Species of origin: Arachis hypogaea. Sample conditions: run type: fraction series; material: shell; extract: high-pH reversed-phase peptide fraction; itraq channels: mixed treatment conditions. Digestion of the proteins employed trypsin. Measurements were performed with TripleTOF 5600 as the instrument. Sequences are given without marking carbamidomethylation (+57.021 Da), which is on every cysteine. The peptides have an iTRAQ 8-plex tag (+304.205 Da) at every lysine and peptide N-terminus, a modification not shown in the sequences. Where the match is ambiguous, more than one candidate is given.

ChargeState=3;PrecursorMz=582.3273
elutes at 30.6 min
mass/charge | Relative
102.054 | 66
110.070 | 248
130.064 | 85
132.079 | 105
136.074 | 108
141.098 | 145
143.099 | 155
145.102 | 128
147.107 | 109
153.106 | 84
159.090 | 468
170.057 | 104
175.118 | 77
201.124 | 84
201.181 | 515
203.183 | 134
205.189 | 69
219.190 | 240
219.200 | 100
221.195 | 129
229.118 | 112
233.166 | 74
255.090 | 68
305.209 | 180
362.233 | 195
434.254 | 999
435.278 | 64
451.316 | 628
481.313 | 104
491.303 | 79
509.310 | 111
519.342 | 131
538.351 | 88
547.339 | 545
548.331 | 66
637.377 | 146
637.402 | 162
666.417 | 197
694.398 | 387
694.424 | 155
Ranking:
#1 ELFIDGEWK: 99%
Modified residues: only the fixed ones
Molecular formula: C68[13C]14H125N17[15N]2O22
Theoretical neutral mass: 1743.9657 Da
Share of listed intensity explained: 52%
Backbone bonds with an ion: 5 of 8
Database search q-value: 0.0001
Stretches of unproven order: I4-E7
Peak assignments: 102.054 immonium E, 159.090 immonium W, 201.124 ID-CO internal, 229.118 ID internal, 305.209 cleaved tag, 434.254 b1, 451.316 y1, 519.342 a2, 547.339 b2, 637.402 y2, 666.417 a3, 694.398 b3